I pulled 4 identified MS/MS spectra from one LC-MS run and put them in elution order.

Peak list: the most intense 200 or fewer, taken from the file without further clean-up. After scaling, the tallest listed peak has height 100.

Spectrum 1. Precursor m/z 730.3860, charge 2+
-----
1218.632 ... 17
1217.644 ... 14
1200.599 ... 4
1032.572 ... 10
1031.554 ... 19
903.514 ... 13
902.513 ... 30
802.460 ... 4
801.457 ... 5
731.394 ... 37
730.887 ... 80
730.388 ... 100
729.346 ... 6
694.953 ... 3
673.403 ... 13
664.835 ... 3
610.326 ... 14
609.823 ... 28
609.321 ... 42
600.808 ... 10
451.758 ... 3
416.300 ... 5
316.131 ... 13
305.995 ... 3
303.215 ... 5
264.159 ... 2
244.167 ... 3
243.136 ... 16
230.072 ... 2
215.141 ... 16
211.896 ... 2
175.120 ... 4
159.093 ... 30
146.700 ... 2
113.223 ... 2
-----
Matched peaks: p^2 730.388 | p^2+i 730.887 | y9^2 609.321 | p^2+2i 731.394 | y7 902.513 | immonium W 159.093 | y9^2+i 609.823 | y8 1031.554 | a2 215.141 | b2 243.136 | y9^2+2i 610.326 | y9 1217.644 | y7+i 903.514 | y5 673.403 | int EW 316.131 | y9-NH3^2 600.808 | y2 303.215 | y3 416.300 | y6 801.457 | y9-NH3 1200.599 | y6+i 802.460 | y7^2 451.758 | y10-H2O^2 664.835
Call: LEWETQQELRK
Estimated confidence: confident, 99%
Mass error: +7.4 ppm
Bonds covered: 7 of 10
Organism: Homo sapiens

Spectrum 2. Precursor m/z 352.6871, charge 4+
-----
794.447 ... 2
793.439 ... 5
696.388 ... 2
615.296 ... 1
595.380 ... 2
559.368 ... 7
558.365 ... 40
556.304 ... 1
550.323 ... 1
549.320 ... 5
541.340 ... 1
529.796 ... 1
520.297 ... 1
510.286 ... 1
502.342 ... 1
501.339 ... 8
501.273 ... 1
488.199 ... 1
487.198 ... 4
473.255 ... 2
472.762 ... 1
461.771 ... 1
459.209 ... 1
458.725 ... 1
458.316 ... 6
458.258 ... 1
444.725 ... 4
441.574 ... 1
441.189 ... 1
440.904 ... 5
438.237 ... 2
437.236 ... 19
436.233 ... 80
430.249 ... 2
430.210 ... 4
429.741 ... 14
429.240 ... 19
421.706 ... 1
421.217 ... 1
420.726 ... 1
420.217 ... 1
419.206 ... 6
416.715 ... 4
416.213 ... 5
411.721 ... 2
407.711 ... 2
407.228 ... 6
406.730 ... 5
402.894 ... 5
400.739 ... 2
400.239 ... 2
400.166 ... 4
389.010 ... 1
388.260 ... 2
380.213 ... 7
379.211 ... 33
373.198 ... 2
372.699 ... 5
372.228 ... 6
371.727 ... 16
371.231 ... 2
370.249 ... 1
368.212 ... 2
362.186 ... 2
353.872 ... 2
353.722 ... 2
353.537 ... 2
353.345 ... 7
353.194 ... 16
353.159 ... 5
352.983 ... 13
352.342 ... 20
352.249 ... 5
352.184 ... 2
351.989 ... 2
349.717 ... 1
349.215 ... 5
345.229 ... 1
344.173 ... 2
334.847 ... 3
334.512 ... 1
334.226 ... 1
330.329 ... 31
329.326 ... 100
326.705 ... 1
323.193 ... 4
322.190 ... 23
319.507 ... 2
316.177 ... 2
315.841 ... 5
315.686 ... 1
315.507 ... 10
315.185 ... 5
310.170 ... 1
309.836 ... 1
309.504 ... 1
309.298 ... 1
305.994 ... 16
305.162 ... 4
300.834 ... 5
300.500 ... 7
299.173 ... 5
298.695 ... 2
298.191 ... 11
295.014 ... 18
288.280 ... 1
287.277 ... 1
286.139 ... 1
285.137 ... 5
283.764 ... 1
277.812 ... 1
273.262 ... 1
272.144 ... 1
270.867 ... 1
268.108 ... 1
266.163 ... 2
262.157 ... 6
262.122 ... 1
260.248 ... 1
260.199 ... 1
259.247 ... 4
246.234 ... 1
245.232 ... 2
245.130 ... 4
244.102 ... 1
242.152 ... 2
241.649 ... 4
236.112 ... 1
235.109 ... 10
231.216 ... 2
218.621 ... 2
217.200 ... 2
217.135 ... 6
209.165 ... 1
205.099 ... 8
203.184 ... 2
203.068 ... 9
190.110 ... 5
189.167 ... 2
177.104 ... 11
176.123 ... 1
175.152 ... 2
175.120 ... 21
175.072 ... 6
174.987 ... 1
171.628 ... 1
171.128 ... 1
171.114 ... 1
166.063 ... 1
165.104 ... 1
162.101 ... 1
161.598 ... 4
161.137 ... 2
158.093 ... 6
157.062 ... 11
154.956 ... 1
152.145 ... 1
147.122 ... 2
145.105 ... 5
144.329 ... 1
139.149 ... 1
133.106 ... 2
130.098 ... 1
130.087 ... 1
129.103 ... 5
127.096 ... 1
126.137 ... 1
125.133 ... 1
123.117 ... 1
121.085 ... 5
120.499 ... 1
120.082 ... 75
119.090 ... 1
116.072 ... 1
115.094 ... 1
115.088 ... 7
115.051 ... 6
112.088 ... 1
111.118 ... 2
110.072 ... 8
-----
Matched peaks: y4 436.233 | immonium F 120.082 | y3 379.211 | y2 322.190 | y1 175.120 | y4+i 437.236 | int GF-CO 177.104 | b2 203.068 | immonium H 110.072 | int GF 205.099 | y3+i 380.213 | int PF-CO 217.135 | int GG 115.051 | y4-NH3 419.206 | a2 175.072 | y1-NH3 158.093 | int FH 285.137 | y3^2 190.110 | y11^3 440.904 | immonium F+i 121.085 | y7 793.439 | y5 549.320 | b7^2 430.210 | int DFH 400.166 | y2^2 161.598 | y2+i 323.193 | int PF 245.130 | y2-NH3 305.162 | b4 487.198 | y4+2i 438.237 | int HK 266.163 | y7+i 794.447 | y4^2 218.621 | y6 696.388 | y3-NH3 362.186 | b5 615.296 | y5+i 550.323 | b4+i 488.199 | int FHKP 510.286 | int LG 171.114 | y1+i 176.123 | b4^2 244.102 | int FH+i 286.139 | int GGF 262.122 | y2^2+i 162.101 | immonium R-NH3 112.088
Call: SDFHKPFLGGFR
Estimated confidence: confident, 99%
Mass error: +6.9 ppm
Bonds covered: 10 of 11
Organism: Homo sapiens

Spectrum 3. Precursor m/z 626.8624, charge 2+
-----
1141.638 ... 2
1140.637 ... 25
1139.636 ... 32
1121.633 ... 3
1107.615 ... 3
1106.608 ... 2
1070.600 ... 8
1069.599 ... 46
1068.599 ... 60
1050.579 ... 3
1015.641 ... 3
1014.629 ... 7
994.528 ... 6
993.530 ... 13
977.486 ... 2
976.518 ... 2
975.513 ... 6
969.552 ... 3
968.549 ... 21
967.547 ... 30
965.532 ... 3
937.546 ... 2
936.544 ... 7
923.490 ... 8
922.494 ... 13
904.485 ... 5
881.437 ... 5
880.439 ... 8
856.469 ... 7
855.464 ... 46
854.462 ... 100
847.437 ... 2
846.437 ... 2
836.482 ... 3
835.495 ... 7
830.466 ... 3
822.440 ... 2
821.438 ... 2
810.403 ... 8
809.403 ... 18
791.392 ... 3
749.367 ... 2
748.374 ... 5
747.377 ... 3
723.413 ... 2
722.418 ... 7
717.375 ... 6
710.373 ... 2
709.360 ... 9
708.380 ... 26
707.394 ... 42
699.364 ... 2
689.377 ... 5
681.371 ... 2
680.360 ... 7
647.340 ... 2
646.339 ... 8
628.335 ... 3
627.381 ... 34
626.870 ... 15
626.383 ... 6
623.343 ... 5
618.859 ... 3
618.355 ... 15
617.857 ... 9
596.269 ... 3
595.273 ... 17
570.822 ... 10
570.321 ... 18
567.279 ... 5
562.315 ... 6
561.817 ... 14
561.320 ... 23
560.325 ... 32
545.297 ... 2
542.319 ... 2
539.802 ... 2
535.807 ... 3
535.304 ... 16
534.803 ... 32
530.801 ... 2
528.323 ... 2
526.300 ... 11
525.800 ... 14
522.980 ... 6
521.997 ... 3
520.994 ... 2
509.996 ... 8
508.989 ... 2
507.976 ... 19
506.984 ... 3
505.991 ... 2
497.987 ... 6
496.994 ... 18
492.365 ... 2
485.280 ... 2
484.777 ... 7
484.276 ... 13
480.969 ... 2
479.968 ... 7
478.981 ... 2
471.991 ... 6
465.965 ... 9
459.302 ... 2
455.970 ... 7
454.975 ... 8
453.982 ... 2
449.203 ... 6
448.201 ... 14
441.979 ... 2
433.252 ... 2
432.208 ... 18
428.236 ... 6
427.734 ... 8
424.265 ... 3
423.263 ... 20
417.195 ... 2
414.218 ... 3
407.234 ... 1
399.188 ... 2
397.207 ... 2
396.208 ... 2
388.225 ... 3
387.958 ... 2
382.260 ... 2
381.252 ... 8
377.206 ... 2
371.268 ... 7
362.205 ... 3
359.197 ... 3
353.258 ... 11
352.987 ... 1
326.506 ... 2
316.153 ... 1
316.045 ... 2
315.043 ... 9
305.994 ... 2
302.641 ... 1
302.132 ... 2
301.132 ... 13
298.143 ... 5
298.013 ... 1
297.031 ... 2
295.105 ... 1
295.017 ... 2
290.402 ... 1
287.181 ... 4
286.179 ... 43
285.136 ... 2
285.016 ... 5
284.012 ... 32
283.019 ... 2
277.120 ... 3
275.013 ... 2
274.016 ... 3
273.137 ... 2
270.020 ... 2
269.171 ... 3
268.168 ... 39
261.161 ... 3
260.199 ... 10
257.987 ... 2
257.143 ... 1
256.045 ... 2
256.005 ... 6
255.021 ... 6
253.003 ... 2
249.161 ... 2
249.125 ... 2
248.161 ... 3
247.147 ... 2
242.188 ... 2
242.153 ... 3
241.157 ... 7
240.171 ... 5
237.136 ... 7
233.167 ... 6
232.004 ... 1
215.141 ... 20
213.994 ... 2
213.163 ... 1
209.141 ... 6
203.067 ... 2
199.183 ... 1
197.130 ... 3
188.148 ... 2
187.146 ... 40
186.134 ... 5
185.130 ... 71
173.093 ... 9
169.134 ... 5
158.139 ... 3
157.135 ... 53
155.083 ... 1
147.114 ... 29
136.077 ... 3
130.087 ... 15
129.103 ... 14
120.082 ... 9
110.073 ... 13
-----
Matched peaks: y6 854.462 | b2 185.130 | y8 1068.599 | a2 157.135 | y6+i 855.464 | y8+i 1069.599 | b3 286.179 | y5 707.394 | int TL-CO 187.146 | b3-H2O 268.168 | y8^2 534.803 | y9 1139.636 | y4 560.325 | y7 967.547 | y1 147.114 | y9+i 1140.637 | y9-H2O^2 561.320 | y7+i 968.549 | int TL 215.141 | y3 423.263 | y9^2 570.321 | int FFH 432.208 | int FFHY 595.273 | y8^2+i 535.304 | p-NH3^2 618.355 | y1-NH3 130.087 | y8-H2O^2 525.800 | y1-H2O 129.103 | y9-H2O^2+i 561.817 | int FHY 448.201 | int HY 301.132 | b8 993.530 | y7^2 484.276 | immonium H 110.073 | y8-H2O^2+i 526.300 | y2 260.199 | y9^2+i 570.822 | p-H2O^2 617.857 | int AT 173.093 | immonium F 120.082 | y6^2 427.734 | b4-H2O 381.252 | y8+2i 1070.600 | y6+2i 856.469 | y7^2+i 484.777 | y6^2+i 428.236 | b8-H2O 975.513 | b8+i 994.528 | int FHY+i 449.203 | y9-H2O^2+2i 562.315 | int LF-CO 233.167 | b2+i 186.134 | b3+i 287.181 | int HYI 414.218 | y3+i 424.265 | y7+2i 969.552 | y8-H2O 1050.579 | b3-H2O+i 269.171 | int TL-H2O 197.130 | y8^2+2i 535.807 | a8 965.532 | y9-H2O 1121.633 | immonium Y 136.077 | p-NH3^2+i 618.859 | b9+i 1107.615 | int LF 261.161 | a2+i 158.139 | b7 830.466 | int TL-CO+i 188.148 | y9+2i 1141.638 | int FH 285.136 | int HY-CO 273.137 | int ATLF 433.252 | b9 1106.608 | b5-H2O 528.323 | b8-H2O+i 976.518 | y7^2+2i 485.280 | y2-H2O 242.188 | int AT-H2O 155.083 | int FH-CO 257.143
Call: IATLFFHYIK
Estimated confidence: confident, 99%
Mass error: +6.9 ppm
Bonds covered: 9 of 9
Organism: Homo sapiens

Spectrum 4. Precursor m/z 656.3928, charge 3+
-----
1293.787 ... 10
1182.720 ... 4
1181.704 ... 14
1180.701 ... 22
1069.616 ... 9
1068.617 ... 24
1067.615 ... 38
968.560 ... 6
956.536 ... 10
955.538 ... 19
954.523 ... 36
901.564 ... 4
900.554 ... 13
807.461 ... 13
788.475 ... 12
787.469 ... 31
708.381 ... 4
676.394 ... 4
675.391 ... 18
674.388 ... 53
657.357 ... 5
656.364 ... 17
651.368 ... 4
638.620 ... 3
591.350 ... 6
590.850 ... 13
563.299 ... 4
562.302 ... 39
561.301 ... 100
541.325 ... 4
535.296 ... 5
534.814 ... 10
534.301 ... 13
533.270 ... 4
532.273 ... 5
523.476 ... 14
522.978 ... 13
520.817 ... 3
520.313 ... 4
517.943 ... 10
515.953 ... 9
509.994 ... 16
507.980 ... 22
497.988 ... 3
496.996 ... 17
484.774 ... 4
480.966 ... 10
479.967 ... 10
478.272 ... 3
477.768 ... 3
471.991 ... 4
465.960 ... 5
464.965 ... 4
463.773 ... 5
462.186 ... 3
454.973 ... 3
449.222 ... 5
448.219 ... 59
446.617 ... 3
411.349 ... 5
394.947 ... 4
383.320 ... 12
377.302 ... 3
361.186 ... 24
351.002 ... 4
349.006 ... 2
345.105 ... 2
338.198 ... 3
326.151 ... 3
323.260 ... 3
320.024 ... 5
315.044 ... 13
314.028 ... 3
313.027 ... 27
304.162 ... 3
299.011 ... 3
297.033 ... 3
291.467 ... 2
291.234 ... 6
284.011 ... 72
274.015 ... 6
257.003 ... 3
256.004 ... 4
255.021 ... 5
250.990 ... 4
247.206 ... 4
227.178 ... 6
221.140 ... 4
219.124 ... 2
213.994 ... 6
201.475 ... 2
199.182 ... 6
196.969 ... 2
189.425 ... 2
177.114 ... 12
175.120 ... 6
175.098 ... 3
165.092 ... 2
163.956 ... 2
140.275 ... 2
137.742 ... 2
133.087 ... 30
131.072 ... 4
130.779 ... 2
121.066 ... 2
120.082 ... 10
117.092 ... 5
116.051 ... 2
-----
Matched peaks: y5 561.301 | y4 448.219 | y6 674.388 | y5+i 562.302 | b10 1067.615 | b9 954.523 | y7 787.469 | b10+i 1068.617 | y3 361.186 | b11 1180.701 | y6+i 675.391 | b11+i 1181.704 | b8 807.461 | b10^2 534.301 | y8 900.554 | b11^2 590.850 | y7+i 788.475 | b12 1293.787 | immonium F 120.082 | b10+2i 1069.616 | int IL-CO 199.182 | int IL 227.178 | y1 175.120 | b11^2+i 591.350 | y4+i 449.222 | y6+2i 676.394 | b6 651.368 | y8+i 901.564 | b7 708.381 | b9^2+i 478.272 | y2 304.162 | b9^2 477.768
Call: VGLMHIGVFILLLLSGER
Estimated confidence: confident, 99%
Mass error: +6.5 ppm
Bonds covered: 12 of 17
Organism: Homo sapiens

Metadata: Sample organism: Homo sapiens. Proteins were cut into peptides with trypsin. MS/MS fragmentation: HCD.